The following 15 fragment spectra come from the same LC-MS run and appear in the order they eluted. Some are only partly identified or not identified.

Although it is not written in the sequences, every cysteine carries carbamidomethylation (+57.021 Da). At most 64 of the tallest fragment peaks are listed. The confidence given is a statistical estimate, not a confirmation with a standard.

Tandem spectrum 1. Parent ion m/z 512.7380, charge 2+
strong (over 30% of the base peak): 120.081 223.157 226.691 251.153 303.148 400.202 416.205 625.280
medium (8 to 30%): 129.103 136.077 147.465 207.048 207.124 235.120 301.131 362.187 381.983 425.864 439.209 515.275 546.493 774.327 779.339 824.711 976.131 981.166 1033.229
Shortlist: {"HLEMNPHF": "55%"}
Assigned peaks: 303.148 y2 | 400.202 y3 | 774.327 y6 | 251.153 b2 | 625.280 b5 | 362.187 b3-H2O | 223.157 a2 | 207.124 internal PH-CO | 235.120 internal PH | 120.081 imm F

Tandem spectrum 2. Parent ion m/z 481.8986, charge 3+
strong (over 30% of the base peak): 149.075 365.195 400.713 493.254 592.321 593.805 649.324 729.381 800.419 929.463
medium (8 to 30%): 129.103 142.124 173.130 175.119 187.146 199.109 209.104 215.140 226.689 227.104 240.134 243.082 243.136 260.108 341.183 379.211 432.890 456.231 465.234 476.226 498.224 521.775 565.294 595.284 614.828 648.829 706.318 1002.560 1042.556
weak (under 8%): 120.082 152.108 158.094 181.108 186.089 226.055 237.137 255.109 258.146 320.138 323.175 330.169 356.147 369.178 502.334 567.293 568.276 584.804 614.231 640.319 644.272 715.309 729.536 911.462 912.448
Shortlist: unassigned

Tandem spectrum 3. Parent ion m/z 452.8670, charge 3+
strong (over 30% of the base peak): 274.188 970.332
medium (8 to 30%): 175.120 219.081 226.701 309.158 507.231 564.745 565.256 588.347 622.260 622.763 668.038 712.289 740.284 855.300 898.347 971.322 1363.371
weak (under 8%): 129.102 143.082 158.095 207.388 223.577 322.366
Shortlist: {"IDDMTAAPMDVR and a sodium ion in place of a proton (+21.982 Da), position not fixed by the fragments": "40%"}
Assigned peaks: 175.120 y1 | 274.188 y2 | 309.158 y5(2+) | 564.745 y10(2+) | 622.260 y11(2+) | 158.095 y1-NH3 | 143.082 internal AA | 622.763 y11(2+) isotope

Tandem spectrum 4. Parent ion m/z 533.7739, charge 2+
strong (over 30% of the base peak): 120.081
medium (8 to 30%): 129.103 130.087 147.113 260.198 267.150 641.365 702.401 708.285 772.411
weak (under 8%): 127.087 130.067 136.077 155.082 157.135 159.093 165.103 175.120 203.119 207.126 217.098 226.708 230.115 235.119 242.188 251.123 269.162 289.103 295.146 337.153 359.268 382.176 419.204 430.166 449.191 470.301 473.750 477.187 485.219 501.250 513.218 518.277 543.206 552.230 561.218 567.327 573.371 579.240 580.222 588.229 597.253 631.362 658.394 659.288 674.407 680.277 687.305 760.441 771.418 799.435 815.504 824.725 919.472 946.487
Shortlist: {"FFMGNQ[Ammonia-loss]VLK": "70%", "FFMGN[Ammonia-loss]QVLK": "5%"}
Assigned peaks, taking the likeliest candidate: 147.113 y1 | 260.198 y2 | 359.268 y3 | 470.301 y4 | 641.365 y6 | 772.411 y7 | 919.472 y8 | 295.146 b2 | 597.253 b5 | 708.285 b6 | 129.103 y1-H2O | 130.087 y1-NH3 | 242.188 y2-H2O | 579.240 b5-H2O | 580.222 b5-NH3 | 267.150 a2 | 382.176 internal GNQ[Ammonia-loss]V | 120.081 imm F

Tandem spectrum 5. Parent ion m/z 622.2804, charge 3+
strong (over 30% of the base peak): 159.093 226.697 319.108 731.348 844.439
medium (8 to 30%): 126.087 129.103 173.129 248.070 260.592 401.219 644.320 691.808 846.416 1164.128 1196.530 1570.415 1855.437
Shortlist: {"SCAAAGTECLISGWGNT[Dehydrated]K": "40%"}
Assigned peaks: 401.219 y4 | 644.320 y6 | 731.348 y7 | 844.439 y8 | 248.070 b2 | 319.108 b3 | 129.103 y1-H2O | 159.093 imm W

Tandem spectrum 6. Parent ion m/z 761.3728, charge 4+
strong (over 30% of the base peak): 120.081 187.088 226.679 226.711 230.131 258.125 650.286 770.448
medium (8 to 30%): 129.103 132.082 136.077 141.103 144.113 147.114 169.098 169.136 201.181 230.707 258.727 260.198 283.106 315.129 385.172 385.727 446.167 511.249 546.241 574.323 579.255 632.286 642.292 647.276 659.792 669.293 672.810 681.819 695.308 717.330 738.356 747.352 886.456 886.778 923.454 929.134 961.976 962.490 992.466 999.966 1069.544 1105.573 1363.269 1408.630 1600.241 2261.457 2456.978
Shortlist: {"AWEGNYLASKPDTPQTSGTFVPVANELK plus a sodium ion in place of a proton (+21.982 Da), site not determined": "40%"}
Assigned peaks: 147.114 y1 | 260.198 y2 | 574.323 y5 | 770.448 y7 | 385.727 y7(2+) | 961.976 y18(2+) | 1069.544 y20(2+) | 929.134 y26(3+) | 258.125 b2 | 992.466 b9 | 129.103 y1-H2O | 669.293 b12-NH3(2+) | 230.131 a2 | 315.129 internal ANE | 120.081 imm F | 136.077 imm Y

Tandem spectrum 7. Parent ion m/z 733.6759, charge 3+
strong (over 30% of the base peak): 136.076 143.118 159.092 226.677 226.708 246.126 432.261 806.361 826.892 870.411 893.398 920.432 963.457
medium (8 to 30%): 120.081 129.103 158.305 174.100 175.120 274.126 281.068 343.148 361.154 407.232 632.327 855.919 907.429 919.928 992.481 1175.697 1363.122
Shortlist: no reliable match

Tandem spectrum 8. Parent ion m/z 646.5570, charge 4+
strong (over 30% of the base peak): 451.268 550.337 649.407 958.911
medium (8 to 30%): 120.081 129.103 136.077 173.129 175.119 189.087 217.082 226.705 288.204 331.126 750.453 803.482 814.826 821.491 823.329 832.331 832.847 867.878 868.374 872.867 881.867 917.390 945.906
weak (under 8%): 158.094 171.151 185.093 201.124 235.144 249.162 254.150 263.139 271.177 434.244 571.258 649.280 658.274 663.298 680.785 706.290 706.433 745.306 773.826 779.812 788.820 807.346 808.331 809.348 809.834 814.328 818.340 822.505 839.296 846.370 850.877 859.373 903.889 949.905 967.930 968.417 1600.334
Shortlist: {"SENLGQGDKPDYFSSVATVVYLR + a calcium ion in place of two protons (+37.947 Da) (site open)": "90%"}
Source protein: Replication protein A 70 kDa DNA-binding subunit (RPA1, P27694)
Position in protein: 450-472
Organism: Homo sapiens
Assigned peaks: 175.119 y1 | 288.204 y2 | 451.268 y3 | 550.337 y4 | 649.407 y5 | 750.453 y6 | 821.491 y7 | 217.082 b2 | 331.126 b3 | 839.296 b8 | 745.306 b13(2+) | 788.820 b14(2+) | 832.331 b15(2+) | 881.867 b16(2+) | 917.390 b17(2+) | 158.094 y1-NH3 | 271.177 y2-NH3 | 434.244 y3-NH3 | 803.482 y7-H2O | 779.812 b14-H2O(2+) | 823.329 b15-H2O(2+) | 872.867 b16-H2O(2+) | 958.911 b18-H2O(2+) | 189.087 a2 | 173.129 internal TV-CO | 201.124 internal TV | 235.144 internal VY-CO | 263.139 internal VY | 120.081 imm F | 136.077 imm Y

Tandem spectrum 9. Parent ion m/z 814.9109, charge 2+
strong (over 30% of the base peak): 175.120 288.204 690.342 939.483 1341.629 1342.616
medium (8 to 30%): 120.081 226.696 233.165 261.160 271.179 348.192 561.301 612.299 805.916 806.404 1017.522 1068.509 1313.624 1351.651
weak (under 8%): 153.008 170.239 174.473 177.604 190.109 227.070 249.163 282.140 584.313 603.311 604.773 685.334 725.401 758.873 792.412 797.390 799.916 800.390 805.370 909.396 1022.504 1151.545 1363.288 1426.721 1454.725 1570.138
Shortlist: {"LFSLELVDESGEIR with a sodium ion in place of a proton (+21.982 Da); the site is not settled": "90%"}
Source protein: Replication protein A 70 kDa DNA-binding subunit (RPA1, P27694)
Position in protein: 221-234
Organism: Homo sapiens
Assigned peaks: 175.120 y1 | 288.204 y2 | 561.301 y5 | 690.342 y6 | 805.370 y7 | 1017.522 y9 | 261.160 b2 | 348.192 b3 | 612.299 b5 | 939.483 b8 | 1341.629 b12 | 271.179 y2-NH3 | 1351.651 y12-NH3 | 233.165 a2 | 1313.624 a12 | 805.916 prec-H2O(2+) | 806.404 prec-NH3(2+) | 120.081 imm F

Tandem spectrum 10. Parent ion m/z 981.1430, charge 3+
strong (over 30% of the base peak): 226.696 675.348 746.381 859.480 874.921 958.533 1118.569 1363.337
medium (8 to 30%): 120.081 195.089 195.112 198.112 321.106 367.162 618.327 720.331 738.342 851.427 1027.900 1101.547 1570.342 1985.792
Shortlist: {"IAEFGGYIVQNPGPDTYCVIAGSENIR as its M+1 isotope": "70%", "IAEFGGYIVQN[Deamidated]PGPDTYCVIAGSENIR": "15%"}
Source protein: DNA ligase 4 (LIG4, P49917)
Position in protein: 682-708
Organism: Homo sapiens
Assigned peaks, taking the likeliest candidate: 618.327 y5 | 675.348 y6 | 746.381 y7 | 859.480 y8 | 958.533 y9 | 1118.569 y10 | 874.921 y16(2+) | 738.342 b7 | 851.427 b8 | 1101.547 y10-NH3 | 720.331 b7-H2O | 367.162 internal PGPD | 120.081 imm F

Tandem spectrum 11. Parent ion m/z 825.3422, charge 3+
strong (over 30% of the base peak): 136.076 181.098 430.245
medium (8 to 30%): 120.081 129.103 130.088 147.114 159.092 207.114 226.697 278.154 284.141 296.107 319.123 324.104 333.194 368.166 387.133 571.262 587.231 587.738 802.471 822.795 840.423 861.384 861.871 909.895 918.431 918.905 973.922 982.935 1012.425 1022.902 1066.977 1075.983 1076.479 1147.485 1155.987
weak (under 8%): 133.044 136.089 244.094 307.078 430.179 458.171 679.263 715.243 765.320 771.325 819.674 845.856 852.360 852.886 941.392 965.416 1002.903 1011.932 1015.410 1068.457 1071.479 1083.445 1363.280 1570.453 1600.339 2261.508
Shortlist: {"YCWENFVYNDNEPFKPWK with a calcium ion in place of two protons (+37.947 Da) (unlocalised)": "40%"}
Assigned peaks: 147.114 y1 | 333.194 y2 | 430.245 y3 | 802.471 y6 | 861.384 y13(2+) | 918.431 y14(2+) | 982.935 y15(2+) | 1075.983 y16(2+) | 1155.987 y17(2+) | 324.104 b2 | 1022.902 b15(2+) | 129.103 y1-H2O | 130.088 y1-NH3 | 207.114 y3-NH3(2+) | 852.886 y13-NH3(2+) | 909.895 y14-NH3(2+) | 973.922 y15-H2O(2+) | 1066.977 y16-H2O(2+) | 1147.485 y17-NH3(2+) | 296.107 a2 | 819.674 prec-NH3(3+) | 244.094 internal EN | 284.141 internal PW | 120.081 imm F | 133.044 imm C(cam) | 136.076 imm Y | 159.092 imm W | 1076.479 y16(2+) isotope

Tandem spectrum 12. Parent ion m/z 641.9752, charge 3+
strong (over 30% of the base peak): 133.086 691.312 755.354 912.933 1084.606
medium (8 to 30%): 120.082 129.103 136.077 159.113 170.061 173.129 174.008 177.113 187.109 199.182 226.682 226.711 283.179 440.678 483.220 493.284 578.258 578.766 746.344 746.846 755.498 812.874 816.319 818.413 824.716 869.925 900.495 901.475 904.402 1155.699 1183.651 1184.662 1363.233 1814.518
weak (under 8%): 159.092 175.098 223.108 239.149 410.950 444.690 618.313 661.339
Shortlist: {"VSIDPESNIISIWNNGK + a calcium ion in place of two protons (+37.947 Da) (site open)": "40%"}
Assigned peaks: 818.413 y7 | 755.354 y13(2+) | 812.874 y14(2+) | 912.933 y16(2+) | 187.109 b2 | 129.103 y1-H2O | 746.344 y13-H2O(2+) | 746.846 y13-NH3(2+) | 159.113 a2 | 159.092 imm W

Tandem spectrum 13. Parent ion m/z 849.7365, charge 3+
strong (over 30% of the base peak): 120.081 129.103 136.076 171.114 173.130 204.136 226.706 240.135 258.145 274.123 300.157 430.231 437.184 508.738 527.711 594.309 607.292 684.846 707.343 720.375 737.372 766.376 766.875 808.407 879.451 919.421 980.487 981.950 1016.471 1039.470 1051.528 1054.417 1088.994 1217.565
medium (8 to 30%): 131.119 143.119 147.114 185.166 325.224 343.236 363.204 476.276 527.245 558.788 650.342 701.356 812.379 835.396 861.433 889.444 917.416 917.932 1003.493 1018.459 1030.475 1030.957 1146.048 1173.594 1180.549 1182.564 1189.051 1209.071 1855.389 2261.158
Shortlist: {"LGSLVDEFKELVYPPDYNPEGK + a calcium ion in place of two protons (+37.947 Da) (site open)": "90%"}
Source protein: X-ray repair cross-complementing protein 6 (XRCC6, P12956)
Position in protein: 518-539
Organism: Homo sapiens
Assigned peaks: 147.114 y1 | 204.136 y2 | 430.231 y4 | 707.343 y6 | 919.421 y8 | 1016.471 y9 | 508.738 y9(2+) | 917.416 y15(2+) | 981.950 y16(2+) | 1039.470 y17(2+) | 1088.994 y18(2+) | 1189.051 y20(2+) | 1217.565 y21(2+) | 171.114 b2 | 258.145 b3 | 861.433 b8 | 684.846 b12(2+) | 766.376 b13(2+) | 129.103 y1-H2O | 527.245 y5-NH3 | 1030.957 y17-NH3(2+) | 1180.549 y20-NH3(2+) | 240.135 b3-H2O | 143.119 a2 | 120.081 imm F | 136.076 imm Y | 766.875 b13(2+) isotope

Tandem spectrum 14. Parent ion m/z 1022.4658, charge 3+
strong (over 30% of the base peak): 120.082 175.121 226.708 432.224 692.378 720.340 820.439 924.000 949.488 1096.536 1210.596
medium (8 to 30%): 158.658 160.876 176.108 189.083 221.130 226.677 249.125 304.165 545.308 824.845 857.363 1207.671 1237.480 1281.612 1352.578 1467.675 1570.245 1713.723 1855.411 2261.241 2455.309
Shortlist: {"FTLDCT[Dehydrated]HPVEDGIMDAANFEQFLQER": "45%", "FTLD[Dehydrated]CTHPVEDGIMDAANFEQFLQER": "30%", "FTLDCTHPVED[Dehydrated]GIMDAANFEQFLQER": "5%"}
Assigned peaks, taking the likeliest candidate: 175.121 y1 | 304.165 y2 | 432.224 y3 | 545.308 y4 | 692.378 y5 | 820.439 y6 | 949.488 y7 | 1096.536 y8 | 1210.596 y9 | 1281.612 y10 | 1352.578 y23(2+) | 249.125 b2 | 857.363 b7 | 1467.675 b13 | 1713.723 b15 | 221.130 a2 | 120.082 imm F

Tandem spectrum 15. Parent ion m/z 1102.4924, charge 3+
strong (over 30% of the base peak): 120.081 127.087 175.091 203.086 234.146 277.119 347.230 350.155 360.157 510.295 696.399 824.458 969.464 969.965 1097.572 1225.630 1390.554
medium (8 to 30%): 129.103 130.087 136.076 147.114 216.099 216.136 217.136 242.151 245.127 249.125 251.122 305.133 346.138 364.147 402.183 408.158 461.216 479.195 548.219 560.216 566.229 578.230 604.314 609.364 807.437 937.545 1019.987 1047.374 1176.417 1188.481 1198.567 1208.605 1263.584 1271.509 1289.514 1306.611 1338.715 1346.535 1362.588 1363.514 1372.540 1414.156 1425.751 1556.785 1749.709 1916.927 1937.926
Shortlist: {"AMFESQSEDELTPFDMSIQCIQSVYISK + a sodium ion in place of a proton (+21.982 Da) (site open)": "90%"}
Source protein: X-ray repair cross-complementing protein 6 (XRCC6, P12956)
Position in protein: 47-74
Organism: Homo sapiens
Assigned peaks: 147.114 y1 | 234.146 y2 | 347.230 y3 | 510.295 y4 | 609.364 y5 | 696.399 y6 | 824.458 y7 | 937.545 y8 | 1097.572 y9 | 1225.630 y10 | 1338.715 y11 | 1425.751 y12 | 1556.785 y13 | 1198.567 y20(2+) | 1306.611 y22(2+) | 1414.156 y24(2+) | 203.086 b2 | 350.155 b3 | 479.195 b4 | 566.229 b5 | 1176.417 b10 | 1289.514 b11 | 1390.554 b12 | 1749.709 b15 | 129.103 y1-H2O | 130.087 y1-NH3 | 216.136 y2-H2O | 807.437 y7-NH3 | 1208.605 y10-NH3 | 604.314 y10-H2O(2+) | 548.219 b5-H2O | 1372.540 b12-H2O | 175.091 a2 | 216.099 internal SQ | 242.151 internal IQ | 249.125 internal FE-CO | 277.119 internal FE | 360.157 internal PFD | 402.183 internal IQC | 408.158 internal MFE | 578.230 internal PFDMS | 120.081 imm F | 136.076 imm Y

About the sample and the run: Source species: Homo sapiens. The study asks how G-quadruplex structures in core promoter DNA influence transcription by identifying nuclear proteins that bind a biotin-labeled G4-forming core promoter DNA. Pull-downs with HEK293T nuclear extract were done with or without the G4-stabilizing ligand TMPyP4 (20 µM). The sample: strain: HEK293T; material: nuclear extract; extract: pull-down with biotinylated G4-containing core promoter DNA; treatment: vehicle (DMSO). Digestion protease: trypsin. Mass spectrometer Orbitrap Exploris 480, fragmentation HCD.